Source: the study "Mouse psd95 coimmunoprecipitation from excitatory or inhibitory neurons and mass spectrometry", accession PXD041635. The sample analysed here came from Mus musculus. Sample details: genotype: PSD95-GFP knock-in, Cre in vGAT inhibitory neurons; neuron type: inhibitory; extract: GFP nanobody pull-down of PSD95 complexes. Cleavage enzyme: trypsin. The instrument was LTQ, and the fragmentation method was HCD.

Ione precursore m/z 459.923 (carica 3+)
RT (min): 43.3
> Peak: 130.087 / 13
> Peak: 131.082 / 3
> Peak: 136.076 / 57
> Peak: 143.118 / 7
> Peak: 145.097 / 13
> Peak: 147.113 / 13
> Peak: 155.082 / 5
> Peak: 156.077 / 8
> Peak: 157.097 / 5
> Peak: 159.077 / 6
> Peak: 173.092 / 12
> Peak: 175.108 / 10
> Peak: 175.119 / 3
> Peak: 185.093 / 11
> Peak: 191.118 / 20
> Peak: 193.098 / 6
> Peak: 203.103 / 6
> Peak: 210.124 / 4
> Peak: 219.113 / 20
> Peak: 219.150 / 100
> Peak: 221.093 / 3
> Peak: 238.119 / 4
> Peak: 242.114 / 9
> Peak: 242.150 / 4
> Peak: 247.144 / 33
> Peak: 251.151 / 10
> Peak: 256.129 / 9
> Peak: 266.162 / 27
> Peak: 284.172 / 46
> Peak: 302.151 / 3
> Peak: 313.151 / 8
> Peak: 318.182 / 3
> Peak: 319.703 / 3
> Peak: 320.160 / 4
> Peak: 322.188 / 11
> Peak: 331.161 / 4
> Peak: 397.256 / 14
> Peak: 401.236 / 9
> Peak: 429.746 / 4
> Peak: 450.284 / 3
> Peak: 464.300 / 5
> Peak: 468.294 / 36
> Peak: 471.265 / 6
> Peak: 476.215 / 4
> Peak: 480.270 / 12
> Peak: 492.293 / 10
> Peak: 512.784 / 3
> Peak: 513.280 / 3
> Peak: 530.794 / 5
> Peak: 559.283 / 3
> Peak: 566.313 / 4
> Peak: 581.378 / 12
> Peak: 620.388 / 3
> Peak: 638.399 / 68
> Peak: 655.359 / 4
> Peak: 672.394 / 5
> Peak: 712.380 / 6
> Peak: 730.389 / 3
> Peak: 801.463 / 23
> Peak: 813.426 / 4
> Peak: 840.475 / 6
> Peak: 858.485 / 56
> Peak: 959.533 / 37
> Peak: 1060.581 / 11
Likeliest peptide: VFATTGYGIALHK
Probability correct: 99%
PTMs: none | Share of listed intensity explained: 87% | Bonds covered: 11 of 12 | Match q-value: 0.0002 | Source protein: Glutamate receptor ionotropic, NMDA 2D (Grin2d, Q03391) | Taxon: Mus musculus | Observed mass: 1376.747 Da | Residues whose order the peaks leave open: V1-F2
Fragment matches:
ion	m/z
y1	147.113
y2	284.172
y3	397.256
y4	468.294
y5	581.378
y6	638.399
y6++	319.703
y7	801.463
y7++	401.236
y8	858.485
y8++	429.746
y9	959.533
y9++	480.270
y10	1060.581
y10++	530.794
y11++	566.313
b2	247.144
b3	318.182
y1-NH3	130.087
y2-H2O	266.162
y4-H2O	450.284
y9-H2O++	471.265
b6-H2O	559.283
a2	219.150
int(TG-CO)	131.082
int(AT-CO)	145.097
int(AT-H2O)	155.082
int(TG)	159.077
int(AT)	173.092
int(TT-CO)	175.108
int(TT-H2O)	185.093
int(FA-CO)	191.118
int(GY-CO)	193.098
int(TT)	203.103
int(FA)	219.113
int(GY)	221.093
int(GIA)	242.150
int(LH)	251.151
int(FAT-H2O)	302.151
int(FAT)	320.160
int(ALH)	322.188
int(ATTG)	331.161
Y immonium	136.076